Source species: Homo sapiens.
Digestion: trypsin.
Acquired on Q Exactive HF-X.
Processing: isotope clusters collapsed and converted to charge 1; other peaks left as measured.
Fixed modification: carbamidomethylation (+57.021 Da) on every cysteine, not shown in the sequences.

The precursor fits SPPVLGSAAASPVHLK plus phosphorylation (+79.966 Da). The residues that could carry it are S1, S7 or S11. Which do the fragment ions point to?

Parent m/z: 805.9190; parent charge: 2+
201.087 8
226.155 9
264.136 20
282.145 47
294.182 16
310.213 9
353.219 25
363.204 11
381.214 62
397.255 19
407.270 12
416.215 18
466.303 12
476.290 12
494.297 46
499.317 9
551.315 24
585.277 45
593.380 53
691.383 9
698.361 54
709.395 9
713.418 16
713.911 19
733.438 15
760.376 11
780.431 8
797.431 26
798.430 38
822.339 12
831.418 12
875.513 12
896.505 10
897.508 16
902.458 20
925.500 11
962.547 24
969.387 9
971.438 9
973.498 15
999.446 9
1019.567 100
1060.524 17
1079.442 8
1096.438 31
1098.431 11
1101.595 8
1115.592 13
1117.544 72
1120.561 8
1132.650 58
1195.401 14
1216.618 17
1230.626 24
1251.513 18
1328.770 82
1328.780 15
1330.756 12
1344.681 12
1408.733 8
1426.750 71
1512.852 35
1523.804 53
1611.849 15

Supporting ion data: y7 at 831.418, y8 at 902.458 and y9 at 973.498. Fit: S11, not S7. The assignment to S11 agrees with b4 at 381.214, y11 at 1117.544 and y14 at 1426.750, while the assignment to S1 does not. The peptide is SPPVLGSAAAS(+79.97)PVHLK, with the modification on S11.

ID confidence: confident, 99%
Assigned peaks: 264.136 is b3-18, 282.145 is b3, 294.182 is int(PPV), 310.213 is int(PVL), 353.219 is a4, 363.204 is b4-18, 381.214 is b4, 397.255 is y3, 407.270 is int(PPVL), 466.303 is a5, 476.290 is b5-18, 494.297 is b5, 551.315 is b6, 593.380 is y5, 691.383 is b8-18, 709.395 is b8, 713.418 is y15-98^2, 733.438 is y7-98, 760.376 is y6, 780.431 is b9, 831.418 is y7, 875.513 is y9-98, 902.458 is y8, 962.547 is y10-98, 973.498 is y9, 1019.567 is y11-98, 1060.524 is y10, 1117.544 is y11, 1132.650 is y12-98, 1230.626 is y12, 1328.770 is y14-98, 1408.733 is y14-18, 1426.750 is y14, 1523.804 is y15